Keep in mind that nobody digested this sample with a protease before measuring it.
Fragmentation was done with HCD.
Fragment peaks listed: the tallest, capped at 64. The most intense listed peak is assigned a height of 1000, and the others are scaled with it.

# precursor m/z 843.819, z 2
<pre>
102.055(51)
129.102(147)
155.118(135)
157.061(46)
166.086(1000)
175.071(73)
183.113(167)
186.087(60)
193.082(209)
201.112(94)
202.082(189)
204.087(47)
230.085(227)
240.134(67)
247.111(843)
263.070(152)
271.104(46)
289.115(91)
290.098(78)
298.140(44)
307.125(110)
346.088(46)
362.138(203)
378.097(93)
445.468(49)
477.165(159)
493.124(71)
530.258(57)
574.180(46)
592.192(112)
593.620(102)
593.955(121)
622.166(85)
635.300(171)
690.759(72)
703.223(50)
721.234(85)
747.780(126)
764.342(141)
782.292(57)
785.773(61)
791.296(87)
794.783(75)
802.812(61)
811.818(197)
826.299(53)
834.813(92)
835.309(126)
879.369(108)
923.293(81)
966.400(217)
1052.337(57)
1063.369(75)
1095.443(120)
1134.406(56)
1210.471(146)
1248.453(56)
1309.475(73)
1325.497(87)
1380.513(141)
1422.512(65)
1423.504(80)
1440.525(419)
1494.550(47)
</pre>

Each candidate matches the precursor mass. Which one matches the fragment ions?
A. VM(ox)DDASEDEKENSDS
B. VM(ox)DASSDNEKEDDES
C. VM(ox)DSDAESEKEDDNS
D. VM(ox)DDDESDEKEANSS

Which one? D, VM(ox)DDDESDEKEANSS. Compare the matched b and y ions: 7 for A, 5 for B, 5 for C and 23 for D.

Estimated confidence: 99%
Matched peaks: b2 247.111, y13 1440.525, y9 966.400, y2 193.082, b3 362.138, parent-CH4SO++ 811.818, int NS 202.082, y6 635.300, b2-CH4SO 183.113, b4 477.165, int M(ox)D 263.070, y11 1210.471, y7 764.342, b12 1380.513, b13++ 747.780, parent-NH3++ 835.309, y10 1095.443, b5 592.192, y3 307.125, y8 879.369, int M(ox)DD 378.097, parent-H2O++ 834.813, y3-H2O 289.115, b14++ 791.296, y12 1325.497, b6 721.234, b8 923.293, y13-NH3 1423.504, y3-NH3 290.098, y2-H2O 175.071, b11 1309.475, b12++ 690.759, int M(ox)DDD 493.124, y13-H2O 1422.512, y14-NH3++ 785.773, int AN 186.087, b9 1052.337, b14-H2O++ 782.292, imm E 102.055, b6-H2O 703.223, b13 1494.550, b5-H2O 574.180, int DDD 346.088, b3-CH4SO 298.140